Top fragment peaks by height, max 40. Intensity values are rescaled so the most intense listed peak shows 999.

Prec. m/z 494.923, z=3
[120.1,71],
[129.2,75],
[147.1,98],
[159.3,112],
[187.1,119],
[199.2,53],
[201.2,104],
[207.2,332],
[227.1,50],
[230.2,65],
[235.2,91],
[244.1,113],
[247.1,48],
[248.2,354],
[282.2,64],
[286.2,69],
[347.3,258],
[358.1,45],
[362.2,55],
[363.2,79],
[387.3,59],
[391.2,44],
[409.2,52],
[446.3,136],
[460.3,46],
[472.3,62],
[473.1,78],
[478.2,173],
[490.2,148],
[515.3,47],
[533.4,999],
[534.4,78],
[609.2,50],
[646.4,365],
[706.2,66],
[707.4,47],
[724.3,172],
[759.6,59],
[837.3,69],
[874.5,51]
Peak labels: y_1 (147.1) | y_2 (248.2) | y_3 (347.3) | y_4 (446.3) | y_5 (533.4) | y_6 (646.4) | y_7 (759.6) | y_8 (874.5) | b_2 (235.2) | b_3 (363.2) | b_4 (478.2) | b_5 (609.2) | b_6 (724.3) | b_7 (837.3) | y_1-H2O (129.2) | y_2-H2O (230.2) | y_5-H2O (515.3) | b_4-H2O (460.3) | b_6-H2O (706.2) | a_2 (207.2) | immonium F (120.1) | y_5 isotope (534.4)
ID: SFQDMDLISVVTK, 99%
Monoisotopic mass: 1481.7436 Da
Explained intensity: 74%
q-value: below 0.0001
Source protein: Uncharacterized protein (SPN3US_0022, G5DEB5)
Position in protein: 483-495
Measured neutral mass: 1481.747 Da
Order taken from the database: S1-F2

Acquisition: Biological source: Salmonella phage SPN3US. Conditions of this sample: material: cells; medium: M9CA medium with glucose. Proteolysis: trypsin. Instrument for these spectra: Orbitrap Fusion Lumos. Fragments were measured at unit resolution, so match them within 0.5 m/z.